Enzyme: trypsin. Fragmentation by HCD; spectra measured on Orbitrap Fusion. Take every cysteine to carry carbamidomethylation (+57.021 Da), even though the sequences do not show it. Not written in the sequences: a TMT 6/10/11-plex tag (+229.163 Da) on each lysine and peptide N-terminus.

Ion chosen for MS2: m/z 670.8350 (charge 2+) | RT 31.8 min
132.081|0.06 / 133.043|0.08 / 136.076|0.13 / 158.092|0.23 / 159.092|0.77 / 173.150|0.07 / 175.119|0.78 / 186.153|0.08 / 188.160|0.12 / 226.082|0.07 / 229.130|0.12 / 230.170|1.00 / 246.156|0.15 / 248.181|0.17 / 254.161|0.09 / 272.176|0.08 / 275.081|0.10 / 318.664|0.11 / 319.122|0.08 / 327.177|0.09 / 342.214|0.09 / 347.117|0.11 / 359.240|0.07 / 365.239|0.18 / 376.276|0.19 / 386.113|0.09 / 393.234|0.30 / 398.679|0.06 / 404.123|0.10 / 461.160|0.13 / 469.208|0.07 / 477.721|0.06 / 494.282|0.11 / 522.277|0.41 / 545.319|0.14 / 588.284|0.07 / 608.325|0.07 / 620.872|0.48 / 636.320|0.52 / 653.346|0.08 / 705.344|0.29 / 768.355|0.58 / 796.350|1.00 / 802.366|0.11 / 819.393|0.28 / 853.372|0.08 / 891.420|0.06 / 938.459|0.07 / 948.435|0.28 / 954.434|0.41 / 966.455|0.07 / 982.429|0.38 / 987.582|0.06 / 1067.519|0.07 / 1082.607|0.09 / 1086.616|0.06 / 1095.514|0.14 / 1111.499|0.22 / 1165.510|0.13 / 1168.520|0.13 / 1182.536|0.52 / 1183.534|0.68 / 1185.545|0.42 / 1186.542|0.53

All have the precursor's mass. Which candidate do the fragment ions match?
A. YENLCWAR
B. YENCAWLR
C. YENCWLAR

Candidate C, YENCWLAR.

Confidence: secure
Marked peaks:
175.119: y1
246.156: y2
359.240: y3
545.319: y4
705.344: y5
819.393: y6
948.435: y7
393.234: b1
522.277: b2
636.320: b3
796.350: b4
982.429: b5
1095.514: b6
158.092: y1-17
229.130: y2-17
342.214: y3-17
802.366: y6-17
365.239: a1
494.282: a2
608.325: a3
768.355: a4
954.434: a5
1067.519: a6
275.081: NC internal
319.122: CW-28 internal
347.117: CW internal
386.113: ENC-18 internal
404.123: ENC internal
461.160: NCW internal
133.043: imm. C(cam)
136.076: imm. Y
159.092: imm. W
230.170: whole tag